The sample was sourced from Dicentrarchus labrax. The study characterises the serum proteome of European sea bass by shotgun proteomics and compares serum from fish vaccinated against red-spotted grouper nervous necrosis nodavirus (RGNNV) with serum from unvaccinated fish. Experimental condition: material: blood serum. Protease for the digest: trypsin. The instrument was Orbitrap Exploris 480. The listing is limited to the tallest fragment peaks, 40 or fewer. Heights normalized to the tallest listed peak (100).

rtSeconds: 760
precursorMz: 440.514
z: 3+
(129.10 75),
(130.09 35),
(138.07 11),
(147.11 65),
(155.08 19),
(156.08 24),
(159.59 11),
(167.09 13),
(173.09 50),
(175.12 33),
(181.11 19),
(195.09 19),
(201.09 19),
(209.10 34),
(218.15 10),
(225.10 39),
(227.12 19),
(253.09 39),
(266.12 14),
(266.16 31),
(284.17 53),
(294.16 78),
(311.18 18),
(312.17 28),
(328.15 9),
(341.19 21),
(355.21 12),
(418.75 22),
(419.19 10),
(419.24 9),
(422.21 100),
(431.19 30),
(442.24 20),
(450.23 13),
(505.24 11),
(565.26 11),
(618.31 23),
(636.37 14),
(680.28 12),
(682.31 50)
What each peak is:
175.12 → y1
505.24 → y4
Hits:
1. M[+15.9949]ETNADHSENR, 60%
Neutral mass: 1318.520 Da